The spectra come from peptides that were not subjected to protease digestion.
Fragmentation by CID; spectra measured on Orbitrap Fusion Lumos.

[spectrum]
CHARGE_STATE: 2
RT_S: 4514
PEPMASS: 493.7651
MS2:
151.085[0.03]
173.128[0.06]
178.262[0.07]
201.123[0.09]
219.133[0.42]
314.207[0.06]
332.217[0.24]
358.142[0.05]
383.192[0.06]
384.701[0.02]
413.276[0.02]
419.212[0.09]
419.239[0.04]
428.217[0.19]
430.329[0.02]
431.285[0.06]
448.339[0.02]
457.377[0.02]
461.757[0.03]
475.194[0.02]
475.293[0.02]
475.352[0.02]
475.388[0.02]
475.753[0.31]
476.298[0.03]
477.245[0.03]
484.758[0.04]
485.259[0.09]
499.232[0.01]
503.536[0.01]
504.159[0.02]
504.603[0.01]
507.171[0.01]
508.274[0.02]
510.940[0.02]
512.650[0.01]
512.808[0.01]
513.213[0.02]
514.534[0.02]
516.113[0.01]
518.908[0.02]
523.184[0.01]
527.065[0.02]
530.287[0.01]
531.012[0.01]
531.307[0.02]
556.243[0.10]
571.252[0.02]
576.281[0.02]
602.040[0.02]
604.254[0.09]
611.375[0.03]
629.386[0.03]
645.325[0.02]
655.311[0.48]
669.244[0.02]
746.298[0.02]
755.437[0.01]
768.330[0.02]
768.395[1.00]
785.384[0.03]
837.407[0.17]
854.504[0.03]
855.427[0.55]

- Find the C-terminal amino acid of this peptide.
  Leucine or isoleucine (L/I).

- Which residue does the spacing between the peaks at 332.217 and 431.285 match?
  The distance between the peaks is 99.068, which fits the residue mass of valine (V), 99.068.

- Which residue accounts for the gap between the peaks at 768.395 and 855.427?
  The difference is 87.032, which corresponds to serine (S), residue mass 87.032.

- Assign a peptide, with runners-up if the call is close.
  MPEPTVLSL
Assignment confidence: very strong

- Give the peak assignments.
  768.395 b7
855.427 b8
655.311 b6
219.133 y2
332.217 y3
556.243 b5
201.123 y2-H2O
314.207 y3-H2O
431.285 y4
358.142 b3
484.758 prec-H2O 2+
629.386 y6
611.375 y6-H2O
413.276 y4-H2O